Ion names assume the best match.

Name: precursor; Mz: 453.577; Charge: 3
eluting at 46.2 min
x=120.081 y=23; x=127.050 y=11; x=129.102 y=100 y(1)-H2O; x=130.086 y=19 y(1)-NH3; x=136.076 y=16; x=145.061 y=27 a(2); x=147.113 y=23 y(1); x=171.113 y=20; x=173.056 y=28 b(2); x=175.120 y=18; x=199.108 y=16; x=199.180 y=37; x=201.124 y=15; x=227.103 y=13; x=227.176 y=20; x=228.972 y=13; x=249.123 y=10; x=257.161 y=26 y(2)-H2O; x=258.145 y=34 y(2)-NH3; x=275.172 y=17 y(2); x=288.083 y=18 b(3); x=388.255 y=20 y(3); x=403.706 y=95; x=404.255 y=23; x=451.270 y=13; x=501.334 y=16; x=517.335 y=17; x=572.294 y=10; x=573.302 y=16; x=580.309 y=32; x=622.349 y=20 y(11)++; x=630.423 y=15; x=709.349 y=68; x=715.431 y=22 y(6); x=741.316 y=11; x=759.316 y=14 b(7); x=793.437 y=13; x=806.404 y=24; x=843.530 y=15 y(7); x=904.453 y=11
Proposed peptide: N[+0.9840]GDDIKDVLIQK
Confidence in the match: 99%
Formula: C58H99N15O22
Explained intensity: 40%
Bonds covered: 9 of 11
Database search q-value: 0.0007
Precursor neutral mass: 1357.709 Da
Residues the ladder does not order: D4-I5, V8-L9

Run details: Sample conditions: organism: Metallosphaera javensis; material: whole cells; treatment: none (host monoculture). enzyme=trypsin. Instrument: Orbitrap Exploris 480; fragmentation: HCD.